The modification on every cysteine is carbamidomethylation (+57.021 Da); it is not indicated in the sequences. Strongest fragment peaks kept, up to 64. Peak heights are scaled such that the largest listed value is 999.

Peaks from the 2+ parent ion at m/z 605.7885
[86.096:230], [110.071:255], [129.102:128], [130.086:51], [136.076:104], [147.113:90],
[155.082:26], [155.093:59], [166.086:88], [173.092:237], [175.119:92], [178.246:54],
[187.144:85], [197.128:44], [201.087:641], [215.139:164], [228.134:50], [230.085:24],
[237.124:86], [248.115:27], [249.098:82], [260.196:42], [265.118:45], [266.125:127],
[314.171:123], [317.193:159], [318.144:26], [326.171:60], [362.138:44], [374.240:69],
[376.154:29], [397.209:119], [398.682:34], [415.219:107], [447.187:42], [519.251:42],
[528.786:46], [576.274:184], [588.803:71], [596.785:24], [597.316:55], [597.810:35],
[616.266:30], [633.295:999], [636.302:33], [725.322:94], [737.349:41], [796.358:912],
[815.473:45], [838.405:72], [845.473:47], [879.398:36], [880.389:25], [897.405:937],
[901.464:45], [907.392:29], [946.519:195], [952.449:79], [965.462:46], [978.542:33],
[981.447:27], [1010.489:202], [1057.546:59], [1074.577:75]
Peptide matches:
- AEITYGGSDAAR, 0.99
Mods: none | Chemical formula: C50H79N15O20 | Mass error: -0.1 ppm | Explained intensity: 69% | Backbone bonds with an ion: 8 of 11 | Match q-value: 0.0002
Fragment assignments:
633.30,y7
897.41,y9
796.36,y8
201.09,b2
173.09,a2
86.10,L/I immonium
1010.49,y10
576.27,y6
215.14,int. IT
317.19,y3
314.17,b3
397.21,b4-H2O
415.22,b4
136.08,Y immonium
175.12,y1
237.12,int. TY-CO
187.14,int. IT-CO
265.12,int. TY
197.13,int. IT-H2O
519.25,y5
879.40,y9-H2O
398.68,y8++
616.27,y7-NH3
596.79,precursor-H2O++

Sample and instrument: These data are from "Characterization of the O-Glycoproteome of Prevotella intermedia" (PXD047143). Organism(s): Prevotella intermedia ATCC 25611 = DSM 20706. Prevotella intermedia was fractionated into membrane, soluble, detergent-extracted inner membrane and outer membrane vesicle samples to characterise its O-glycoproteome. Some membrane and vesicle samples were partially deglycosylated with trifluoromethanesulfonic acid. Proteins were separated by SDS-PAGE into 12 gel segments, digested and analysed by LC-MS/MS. Experimental condition: strain: ATCC 25611. Digestion protease: trypsin. MS/MS on Orbitrap Fusion Lumos, fragmentation by HCD.